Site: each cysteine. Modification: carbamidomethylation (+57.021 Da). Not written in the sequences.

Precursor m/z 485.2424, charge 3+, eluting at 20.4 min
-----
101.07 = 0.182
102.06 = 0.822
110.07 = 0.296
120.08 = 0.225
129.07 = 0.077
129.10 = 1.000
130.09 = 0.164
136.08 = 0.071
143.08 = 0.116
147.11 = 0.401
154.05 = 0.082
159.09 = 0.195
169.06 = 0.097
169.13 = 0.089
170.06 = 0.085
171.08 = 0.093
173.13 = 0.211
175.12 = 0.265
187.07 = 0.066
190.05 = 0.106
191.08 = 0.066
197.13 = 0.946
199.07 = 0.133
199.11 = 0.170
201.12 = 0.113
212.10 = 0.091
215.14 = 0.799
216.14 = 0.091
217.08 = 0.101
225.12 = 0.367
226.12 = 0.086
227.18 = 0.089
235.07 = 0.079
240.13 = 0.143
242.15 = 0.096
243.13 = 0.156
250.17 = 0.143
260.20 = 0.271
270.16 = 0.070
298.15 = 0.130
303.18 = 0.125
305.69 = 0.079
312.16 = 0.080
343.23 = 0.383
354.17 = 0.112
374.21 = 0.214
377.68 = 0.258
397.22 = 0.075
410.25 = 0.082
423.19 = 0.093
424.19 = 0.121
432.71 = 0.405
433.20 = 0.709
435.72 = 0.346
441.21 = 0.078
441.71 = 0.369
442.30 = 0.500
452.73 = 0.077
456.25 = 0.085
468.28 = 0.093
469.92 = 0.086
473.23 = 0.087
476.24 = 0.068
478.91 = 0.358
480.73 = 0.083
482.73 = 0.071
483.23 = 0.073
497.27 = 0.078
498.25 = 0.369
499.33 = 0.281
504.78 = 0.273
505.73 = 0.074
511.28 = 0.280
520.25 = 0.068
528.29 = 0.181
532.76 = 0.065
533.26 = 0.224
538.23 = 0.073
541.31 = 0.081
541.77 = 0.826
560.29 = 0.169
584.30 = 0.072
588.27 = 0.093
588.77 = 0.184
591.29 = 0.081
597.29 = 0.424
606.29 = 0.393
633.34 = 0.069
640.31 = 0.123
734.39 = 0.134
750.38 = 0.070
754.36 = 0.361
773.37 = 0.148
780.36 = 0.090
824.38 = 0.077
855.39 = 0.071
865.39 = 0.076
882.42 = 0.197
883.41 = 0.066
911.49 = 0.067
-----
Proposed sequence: ELESLQNEHAQR
Probability correct: 0.90
Molecular formula: C59H96N20O23
Backbone bonds with an ion: 10 of 11
Protein match: Ski-like protein (SKIL, P12757)
Measured neutral mass: 1452.705 Da
Explained peaks: imm. Q = 101.07 | a1 = 102.06 | imm. H = 110.07 | int. SL-CO = 173.13 | y1 = 175.12 | int. ES-H2O = 199.07 | int. SL = 201.12 | a2 = 215.14 | int. ES = 217.08 | b2-H2O = 225.12 | int. LQ = 242.15 | b2 = 243.13 | y2 = 303.18 | b3-H2O = 354.17 | y3 = 374.21 | y6^2 = 377.68 | y7-H2O^2 = 432.71 | y7-NH3^2 = 433.20 | y7^2 = 441.71 | y8^2 = 498.25 | y4 = 511.28 | y9-H2O^2 = 532.76 | y9-NH3^2 = 533.26 | y9^2 = 541.77 | y10-H2O^2 = 597.29 | y10^2 = 606.29 | y5 = 640.31 | y6 = 754.36 | y7-NH3 = 865.39 | y7 = 882.42

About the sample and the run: The sample is from Homo sapiens. Sample conditions: strain: U2OS; treatment: hydroxyurea; time: 24 h; extract: His10-SUMO-2 conjugate purification (denaturing). The protein sample was treated with trypsin for digestion. Fragmentation was done with HCD.